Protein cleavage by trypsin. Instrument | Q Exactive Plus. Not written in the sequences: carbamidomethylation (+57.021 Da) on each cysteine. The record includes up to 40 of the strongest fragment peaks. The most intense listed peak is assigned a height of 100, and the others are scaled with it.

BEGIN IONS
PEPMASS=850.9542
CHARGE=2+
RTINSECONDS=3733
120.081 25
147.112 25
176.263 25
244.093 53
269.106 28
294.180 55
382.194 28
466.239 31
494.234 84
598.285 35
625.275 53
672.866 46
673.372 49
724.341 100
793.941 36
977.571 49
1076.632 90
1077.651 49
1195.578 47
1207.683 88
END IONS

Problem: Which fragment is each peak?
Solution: b7 at 724.341, y10 at 1076.632, y11 at 1207.683, b5 at 494.234, y2 at 294.180, b3 at 244.093, b6 at 625.275, y9 at 977.571, y12^2+i at 673.372, b12 at 1195.578, y12^2 at 672.866, b12^2 at 598.285, a5 at 466.239, int(HM) at 269.106, immonium F at 120.081, y1 at 147.112

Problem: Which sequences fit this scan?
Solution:
1. DGALHMVGTLAEVLFK, 0.99

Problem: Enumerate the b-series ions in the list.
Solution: b3, b5, b6, b7 and b12.